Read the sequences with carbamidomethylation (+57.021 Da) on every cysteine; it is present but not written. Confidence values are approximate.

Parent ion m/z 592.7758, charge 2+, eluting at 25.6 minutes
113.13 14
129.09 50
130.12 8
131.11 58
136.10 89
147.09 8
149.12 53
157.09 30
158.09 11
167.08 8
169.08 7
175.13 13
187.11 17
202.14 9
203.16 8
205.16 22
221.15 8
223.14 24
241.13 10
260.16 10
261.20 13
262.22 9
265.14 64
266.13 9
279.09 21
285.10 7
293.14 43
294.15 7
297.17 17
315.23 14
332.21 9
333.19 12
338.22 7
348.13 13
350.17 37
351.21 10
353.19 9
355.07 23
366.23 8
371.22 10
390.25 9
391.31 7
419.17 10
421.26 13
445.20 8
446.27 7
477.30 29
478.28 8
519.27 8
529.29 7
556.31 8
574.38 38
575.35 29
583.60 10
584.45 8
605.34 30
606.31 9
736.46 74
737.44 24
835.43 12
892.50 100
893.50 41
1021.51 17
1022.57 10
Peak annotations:
  175.13 y1 +R
  262.22 y2 +S
  390.25 y3 +Q
  477.30 y4 +S
  605.34 y5 +Q
  736.46 y6 +M
  835.43 y7 +V
  892.50 y8 +G
  1021.51 y9 +E
  293.14 b2 +YE
  350.17 b3 +G
  157.09 y1-H2O
  332.21 b3-H2O
  265.14 a2
  421.26 a4
  351.21 b3 iso1
  478.28 y4 iso1
  606.31 y5 iso1
  737.44 y6 iso1
  893.50 y8 iso1
  1022.57 y9 iso1
Peptide candidates:
- YEGVMQSQSR [firm, 99%]
Modifications: none
Share of listed intensity explained: 45%
From protein: Uncharacterized protein (Tb06.28P18.1040, Q585M2)
Protein positions: 587-596
Stretches of unproven order: none

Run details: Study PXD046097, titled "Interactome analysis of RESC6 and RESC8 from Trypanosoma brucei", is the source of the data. Organism(s): Trypanosoma brucei. Digestion protease: trypsin. MS2 spectra: HCD, acquired on Orbitrap Fusion Lumos. Fragment m/z values are accurate only to about 0.5.